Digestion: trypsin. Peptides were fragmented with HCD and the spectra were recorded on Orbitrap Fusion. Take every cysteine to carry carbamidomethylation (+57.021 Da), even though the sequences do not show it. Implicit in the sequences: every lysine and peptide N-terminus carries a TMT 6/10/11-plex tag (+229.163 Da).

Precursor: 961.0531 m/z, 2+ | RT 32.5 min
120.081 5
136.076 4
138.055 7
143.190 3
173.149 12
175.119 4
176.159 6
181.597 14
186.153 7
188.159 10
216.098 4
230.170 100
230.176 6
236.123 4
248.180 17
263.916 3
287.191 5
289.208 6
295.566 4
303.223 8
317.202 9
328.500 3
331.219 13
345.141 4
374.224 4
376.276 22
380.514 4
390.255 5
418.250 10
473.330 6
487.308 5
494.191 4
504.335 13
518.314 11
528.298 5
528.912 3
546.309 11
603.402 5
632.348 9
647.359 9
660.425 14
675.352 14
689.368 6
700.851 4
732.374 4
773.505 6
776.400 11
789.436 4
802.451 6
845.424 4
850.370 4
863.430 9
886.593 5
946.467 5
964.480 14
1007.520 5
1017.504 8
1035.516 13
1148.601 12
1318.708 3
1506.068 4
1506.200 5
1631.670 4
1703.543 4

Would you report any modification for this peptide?
None to report.

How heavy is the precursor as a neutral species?
The calculation (m/z − 1.00728) × 2 returns 1920.092 Da.

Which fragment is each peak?
int. SQ 216.098, whole tag 230.170, a1 303.223, b1 331.219, int. SQE 345.141, y1 376.276, a2 390.255, b2 418.250, y2-NH3 487.308, y2 504.335, a3 518.314, b3-H2O 528.298, b3 546.309, y3 603.402, a4 647.359, y4 660.425, b4 675.352, y5 773.505, b5 776.400, b6-H2O 845.424, b6 863.430, y6 886.593, b7-H2O 946.467, b7 964.480, a8 1007.520, b8-H2O 1017.504, b8 1035.516, b9 1148.601, b11 1318.708

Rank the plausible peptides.
TSQETSTALLGVQK
Conf.: 99%

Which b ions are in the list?
b1, b2, b3, b4, b5, b6, b7, b8, b9 and b11.

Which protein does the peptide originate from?
K Homology domain-containing protein (Ankhd1, A0ABK0LAD1), residues 728 to 741 (not unique: other genes encoding it, 1).

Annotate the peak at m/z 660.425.
m/z 660.425, ion y4, the last 4 residues (GVQK), charge 1+.

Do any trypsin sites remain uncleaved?
None present.